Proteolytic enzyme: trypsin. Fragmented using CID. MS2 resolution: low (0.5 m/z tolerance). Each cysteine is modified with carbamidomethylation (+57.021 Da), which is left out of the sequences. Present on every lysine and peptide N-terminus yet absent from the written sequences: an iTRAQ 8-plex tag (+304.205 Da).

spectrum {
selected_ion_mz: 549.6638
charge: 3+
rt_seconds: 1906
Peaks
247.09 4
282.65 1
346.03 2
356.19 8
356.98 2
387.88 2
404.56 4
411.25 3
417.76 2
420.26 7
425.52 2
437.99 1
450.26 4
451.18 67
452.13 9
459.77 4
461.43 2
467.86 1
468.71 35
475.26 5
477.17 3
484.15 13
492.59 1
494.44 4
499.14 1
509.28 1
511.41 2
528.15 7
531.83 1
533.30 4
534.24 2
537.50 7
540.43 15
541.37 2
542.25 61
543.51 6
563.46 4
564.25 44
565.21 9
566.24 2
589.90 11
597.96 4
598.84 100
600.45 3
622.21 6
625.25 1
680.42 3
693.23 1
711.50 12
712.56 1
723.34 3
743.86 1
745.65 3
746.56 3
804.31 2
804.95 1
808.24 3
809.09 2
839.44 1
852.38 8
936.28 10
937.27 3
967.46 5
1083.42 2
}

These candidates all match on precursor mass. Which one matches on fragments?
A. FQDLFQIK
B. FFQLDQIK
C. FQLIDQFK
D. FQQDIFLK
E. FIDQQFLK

Choice E, FIDQQFLK.

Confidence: 0.99
Peaks accounted for: b7²⁺ at 598.84, y1 at 451.18, b6²⁺ or y6²⁺ at 542.25, y2 at 564.25, b5²⁺ at 468.71, y5²⁺ at 484.15, y3 at 711.50, b7-H2O²⁺ or y7-NH3²⁺ at 589.90, b5 at 936.28, y3²⁺ at 356.19, y4²⁺ at 420.26, y5 at 967.46, b5-H2O²⁺ at 459.77, b4²⁺ at 404.56, b4 at 808.24, b5 M+1 at 937.27, b6 at 1083.42, b4 M+1 at 809.09, y3 M+1 at 712.56, y4 at 839.44